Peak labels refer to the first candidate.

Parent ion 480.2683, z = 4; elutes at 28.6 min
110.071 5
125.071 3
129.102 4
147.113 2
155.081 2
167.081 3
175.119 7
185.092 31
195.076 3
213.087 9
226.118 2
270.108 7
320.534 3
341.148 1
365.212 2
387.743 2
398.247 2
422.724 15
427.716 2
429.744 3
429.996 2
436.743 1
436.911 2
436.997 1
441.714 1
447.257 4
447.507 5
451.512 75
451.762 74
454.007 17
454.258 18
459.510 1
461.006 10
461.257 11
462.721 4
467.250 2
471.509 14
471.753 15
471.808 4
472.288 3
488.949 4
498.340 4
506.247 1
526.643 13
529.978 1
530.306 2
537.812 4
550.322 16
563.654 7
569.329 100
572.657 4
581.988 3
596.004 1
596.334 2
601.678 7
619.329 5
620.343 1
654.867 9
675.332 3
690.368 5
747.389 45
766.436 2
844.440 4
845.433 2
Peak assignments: y_1 = 175.119 | y_4 = 498.340 | y_8+++ = 320.534 | y_9++ = 537.812 | y_11++ = 654.867 | y_11+++ = 436.911 | y_12+++ = 488.949 | y_13+++ = 526.643 | y_14+++ = 550.322 | y_15+++ = 569.329 | y_16+++ = 601.678 | y_16++++ = 451.512 | b_2 = 213.087 | b_3 = 270.108 | b_4 = 341.148 | b_8 = 844.440 | b_8++ = 422.724 | b_16+++ = 581.988 | y_6-NH3++ = 387.743 | b_2-H2O = 195.076 | a_2 = 185.092 | internal PG = 155.081 | internal PGA = 226.118 | internal GALR = 398.247 | internal RPHD = 506.247 | Imm-H = 110.071 | y_16++++ 13C = 451.762
Putative peptide: DPGALRPHDPAHRPLLR (0.99)
Formula: C84H136N30O22 | Calculated mass: 1917.0445 Da | Explained intensity: 65% | Source protein: Extracellular serine/threonine protein kinase FAM20C (FAM20C, Q8IXL6) | Residues: 125-141 | Taxon: Homo sapiens | Precursor neutral mass: 1917.044 Da | Residues the ladder does not order: P7-H8, P10-R13, P14-L16

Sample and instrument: The sample originates from Homo sapiens. The digesting enzyme was trypsin. Ion dissociation was performed by HCD.